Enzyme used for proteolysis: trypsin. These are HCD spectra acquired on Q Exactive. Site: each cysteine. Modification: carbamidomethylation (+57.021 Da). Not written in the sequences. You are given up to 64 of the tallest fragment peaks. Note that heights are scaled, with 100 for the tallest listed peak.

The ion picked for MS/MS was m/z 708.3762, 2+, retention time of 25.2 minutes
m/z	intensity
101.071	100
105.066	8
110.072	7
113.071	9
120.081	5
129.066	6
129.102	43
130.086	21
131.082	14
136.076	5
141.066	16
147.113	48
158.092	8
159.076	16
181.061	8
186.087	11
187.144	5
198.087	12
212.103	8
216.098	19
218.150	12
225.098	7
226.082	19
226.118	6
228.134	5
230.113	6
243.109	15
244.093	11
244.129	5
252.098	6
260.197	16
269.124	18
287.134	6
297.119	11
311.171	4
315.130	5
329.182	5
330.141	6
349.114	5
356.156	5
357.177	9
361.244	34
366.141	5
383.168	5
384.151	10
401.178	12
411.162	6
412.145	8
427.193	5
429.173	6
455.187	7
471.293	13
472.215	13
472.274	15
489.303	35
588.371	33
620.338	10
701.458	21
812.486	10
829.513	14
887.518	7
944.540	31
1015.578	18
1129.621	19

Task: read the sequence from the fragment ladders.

Precursor neutral mass is 1414.738 Da (m/z 708.3762, charge state 2+).

From a start of water plus a proton (19.018), the y ions read from the C-terminal end:
y1 147.113: +128.095 = K
y2 260.197: +113.084 = L/I
y3 361.244: +101.047 = T
y4 489.303: +128.059 = Q
y5 588.371: +99.068 = V
y6 701.458: +113.087 = L/I
y7 829.513: +128.055 = Q
y8 944.540: +115.027 = D
y9 1015.578: +71.038 = A
y10 1129.621: +114.043 = N
Going from the last y ion to the whole peptide (MH+): 286.12 = a stretch of undetermined residues

In the b series, reading runs from the N-terminus and begins at a proton (1.007):
b2 159.076: +158.069 = possibly A + S, or G + T
b3 287.134: +128.058 = Q
b4 401.178: +114.044 = N
b5 472.215: +71.037 = A

Reading, N- to C-terminus: [158.069 Da]QNADQLVQTLK (unresolved stretches are given as masses). Leu and Ile weigh the same, so both are written L.

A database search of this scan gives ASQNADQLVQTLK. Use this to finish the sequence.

The gap of 158.069 is AS, calculated 158.069.
Peptide mass: 1414.742 Da (calculated).

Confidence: near certain
Interpreted peaks: 101.07 Imm-Q, 147.11 y_1, 129.10 y_1-H2O, 489.30 y_4, 361.24 y_3, 588.37 y_5, 944.54 y_8, 130.09 y_1-NH3, 701.46 y_6, 216.10 internal SQ, 1129.62 y_10, 269.12 b_3-H2O, 1015.58 y_9, 260.20 y_2, 159.08 b_2, 141.07 b_2-H2O, 243.11 internal QN, 472.27 y_4-NH3, 131.08 a_2, 829.51 y_7, 471.29 y_4-H2O, 472.22 b_5, 198.09 internal SQ-H2O, 401.18 b_4, 244.09 internal DQ, 186.09 internal NA, 384.15 b_4-NH3, 812.49 y_7-NH3, 620.34 y_11-H2O(2+), 357.18 internal DQL, 158.09 internal NA-CO, 212.10 internal QT-H2O, 455.19 b_5-NH3, 330.14 internal SQN, 287.13 b_3, 230.11 internal QT, 429.17 internal QNAD, 228.13 internal VQ, 315.13 internal ADQ, 383.17 b_4-H2O, 329.18 internal VQT, 311.17 internal VQT-H2O